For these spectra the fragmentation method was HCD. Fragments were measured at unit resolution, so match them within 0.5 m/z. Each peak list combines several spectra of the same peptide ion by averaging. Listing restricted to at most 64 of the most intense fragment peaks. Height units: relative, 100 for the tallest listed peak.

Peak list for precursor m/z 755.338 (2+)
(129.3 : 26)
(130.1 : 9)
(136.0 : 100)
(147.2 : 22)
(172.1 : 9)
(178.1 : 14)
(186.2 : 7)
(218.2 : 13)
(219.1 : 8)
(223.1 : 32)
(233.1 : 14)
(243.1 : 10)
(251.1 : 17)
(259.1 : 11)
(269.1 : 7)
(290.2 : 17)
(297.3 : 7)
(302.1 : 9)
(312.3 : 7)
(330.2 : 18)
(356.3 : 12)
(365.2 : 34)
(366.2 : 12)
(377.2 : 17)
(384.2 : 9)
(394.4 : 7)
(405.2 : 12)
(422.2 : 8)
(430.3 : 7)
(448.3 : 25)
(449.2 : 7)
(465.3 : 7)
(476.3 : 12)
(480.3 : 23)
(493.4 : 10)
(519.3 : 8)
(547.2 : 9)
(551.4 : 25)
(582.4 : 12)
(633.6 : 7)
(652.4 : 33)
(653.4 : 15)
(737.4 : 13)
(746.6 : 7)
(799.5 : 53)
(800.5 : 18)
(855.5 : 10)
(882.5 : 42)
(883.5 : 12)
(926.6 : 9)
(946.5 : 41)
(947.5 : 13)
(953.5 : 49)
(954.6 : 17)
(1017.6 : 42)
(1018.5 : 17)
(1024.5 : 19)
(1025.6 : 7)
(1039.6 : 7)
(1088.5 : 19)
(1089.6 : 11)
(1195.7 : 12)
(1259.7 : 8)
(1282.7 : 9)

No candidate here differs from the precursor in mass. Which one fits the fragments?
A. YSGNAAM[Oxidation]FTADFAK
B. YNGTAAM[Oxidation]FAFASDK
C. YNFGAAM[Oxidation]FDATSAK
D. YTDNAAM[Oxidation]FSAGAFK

A, namely YSGNAAM[Oxidation]FTADFAK.

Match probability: 99%
Peak assignments:
- 799.5: y7
- 1017.6: y9
- 946.5: y8
- 365.2: y3
- 652.4: y6
- 223.1: a2
- 551.4: y5
- 480.3: y4
- 147.2: y1
- 1088.5: y10
- 800.5: y7 iso1
- 1018.5: y9 iso1
- 290.2: b3-H2O
- 251.1: b2
- 653.4: y6 iso1
- 233.1: b2-H2O
- 218.2: y2
- 947.5: y8 iso1
- 476.3: b5-NH3
- 405.2: b4-NH3
- 366.2: y3 iso1
- 1089.6: y10 iso1
- 493.4: b5
- 547.2: b6-NH3
- 1259.7: y12
- 422.2: b4
- 465.3: a5
- 394.4: a4